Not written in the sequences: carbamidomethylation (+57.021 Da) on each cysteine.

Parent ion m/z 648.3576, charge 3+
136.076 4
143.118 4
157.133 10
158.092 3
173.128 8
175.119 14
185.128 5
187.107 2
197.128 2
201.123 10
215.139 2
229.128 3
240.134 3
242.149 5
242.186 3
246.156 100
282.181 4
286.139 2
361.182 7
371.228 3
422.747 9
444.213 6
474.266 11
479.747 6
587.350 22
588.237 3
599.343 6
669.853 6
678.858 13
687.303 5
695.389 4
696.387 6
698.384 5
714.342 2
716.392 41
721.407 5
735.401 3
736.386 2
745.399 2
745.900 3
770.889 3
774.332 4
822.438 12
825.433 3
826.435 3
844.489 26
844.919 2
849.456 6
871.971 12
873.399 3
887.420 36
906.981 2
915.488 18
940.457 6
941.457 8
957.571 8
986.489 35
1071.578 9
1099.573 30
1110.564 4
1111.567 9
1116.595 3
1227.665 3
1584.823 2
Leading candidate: LSVSDRNDVIKEILDAR - 50%; alternatively LSVSDRNDVLKEILDAR - 50%
These differ only by I and L, which have the same mass.
Measured neutral mass: 1942.051 Da
Peak annotations for the first candidate: 246.156 y2, 716.392 y6, 887.420 b8, 986.489 b9, 1099.573 b10, 844.489 y7, 587.350 y5, 915.488 y16^2+, 175.119 y1, 678.858 b12^2+, 871.971 y15^2+, 822.438 y14^2+, 474.266 y4, 201.123 b2, 1071.578 a10, 422.747 y7^2+, 173.128 a2, 957.571 y8, 361.182 y3, 444.213 b8^2+, 849.456 b15^2+, 669.853 b12-18^2+, 721.407 y12^2+, 698.384 y6-18, 282.181 b3-18, 158.092 y1-17, 242.186 internal IK, 229.128 y2-17, 371.228 internal IKE, 735.401 b13^2+, 1227.665 b11, 187.107 internal SV, 906.981 y16-17^2+

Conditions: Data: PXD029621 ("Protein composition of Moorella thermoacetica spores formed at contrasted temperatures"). The origin of the sample is Moorella thermoacetica ATCC 39073. The sample: strain: ATCC 39073; material: spores; treatment: sporulation at 55 °C; medium: meat liver agar; extract: total spore protein extract. Protein cleavage by trypsin. Instrument and fragmentation method: Exactive Plus, HCD.